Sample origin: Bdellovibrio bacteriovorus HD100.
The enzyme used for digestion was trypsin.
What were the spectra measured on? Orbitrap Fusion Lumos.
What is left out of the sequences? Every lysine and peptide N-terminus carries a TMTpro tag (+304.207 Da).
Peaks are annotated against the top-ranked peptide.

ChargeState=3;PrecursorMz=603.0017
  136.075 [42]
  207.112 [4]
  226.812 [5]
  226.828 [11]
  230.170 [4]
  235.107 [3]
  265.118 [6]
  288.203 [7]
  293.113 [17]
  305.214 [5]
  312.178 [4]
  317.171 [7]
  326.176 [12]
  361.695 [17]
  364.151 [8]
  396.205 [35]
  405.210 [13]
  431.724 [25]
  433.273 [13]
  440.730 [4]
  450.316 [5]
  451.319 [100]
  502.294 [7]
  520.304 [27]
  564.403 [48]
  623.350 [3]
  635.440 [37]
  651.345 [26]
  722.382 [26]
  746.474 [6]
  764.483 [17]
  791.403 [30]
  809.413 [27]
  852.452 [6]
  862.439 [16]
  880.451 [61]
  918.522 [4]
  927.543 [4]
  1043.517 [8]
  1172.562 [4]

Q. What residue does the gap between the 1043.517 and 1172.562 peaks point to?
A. Observed difference: 129.045. Matching residue: glutamate (E). Residue mass: 129.043.

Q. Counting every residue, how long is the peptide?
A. Residues: 11.

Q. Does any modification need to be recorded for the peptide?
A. Modifications to report: none.

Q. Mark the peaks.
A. 451.319: y1; 564.403: y2; 635.440: y3; 764.483: y4; 927.543: y5; 433.273: b1; 520.304: b2; 651.345: b3; 722.382: b4; 809.413: b5; 880.451: b6; 1043.517: b7; 1172.562: b8; 746.474: y4-H2O; 502.294: b2-H2O; 791.403: b5-H2O; 862.439: b6-H2O; 623.350: a3; 852.452: a6; 207.112: internal-AY-CO; 235.107: internal-AY; 265.118: internal-YE-CO; 293.113: internal-YE; 364.151: internal-AYE; 136.075: Y immonium; 305.214: tag ion

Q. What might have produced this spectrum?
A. QSMASAYEAIK
Reliability: high

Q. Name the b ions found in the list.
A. b1, b2, b3, b4, b5, b6, b7 and b8.

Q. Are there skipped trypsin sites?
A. Count: 0.

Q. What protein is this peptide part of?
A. Probable cytosol aminopeptidase (pepA, Q6MH10), residues 91 to 101.

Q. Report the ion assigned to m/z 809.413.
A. What appears at m/z 809.413 is b5, namely the first 5 residues (QSMAS), charge 1+.